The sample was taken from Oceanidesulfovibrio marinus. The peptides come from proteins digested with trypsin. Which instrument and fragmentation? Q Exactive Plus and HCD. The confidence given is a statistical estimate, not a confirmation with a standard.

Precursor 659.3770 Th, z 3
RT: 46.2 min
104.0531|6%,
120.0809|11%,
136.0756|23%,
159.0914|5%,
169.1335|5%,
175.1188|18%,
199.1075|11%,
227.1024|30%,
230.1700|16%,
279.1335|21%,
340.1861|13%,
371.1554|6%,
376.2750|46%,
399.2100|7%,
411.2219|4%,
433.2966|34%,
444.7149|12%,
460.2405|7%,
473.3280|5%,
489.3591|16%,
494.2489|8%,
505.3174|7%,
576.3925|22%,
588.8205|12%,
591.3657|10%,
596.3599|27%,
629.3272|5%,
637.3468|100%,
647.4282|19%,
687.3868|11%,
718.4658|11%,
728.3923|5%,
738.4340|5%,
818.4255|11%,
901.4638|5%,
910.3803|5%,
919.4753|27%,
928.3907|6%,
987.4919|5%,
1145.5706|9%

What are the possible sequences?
{"(+229.16)-TINEMTPELAASLK(+229.16)": 0.99}

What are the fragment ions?
104.05 -> immonium M | 230.17 -> intact tag | 340.19 -> PEL internal | 376.28 -> y1 | 411.22 -> PELA internal | 489.36 -> y2 | 576.39 -> y3 | 647.43 -> y4 | 687.39 -> b4 | 718.47 -> y5 | 818.43 -> b5 | 901.46 -> b6-H2O | 919.48 -> b6 | 1145.57 -> b8

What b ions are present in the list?
b4, b5, b6 and b8.

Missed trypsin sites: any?
No missed sites.

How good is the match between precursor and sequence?
The deviation from the calculated m/z of 659.3761 is +1.3 ppm.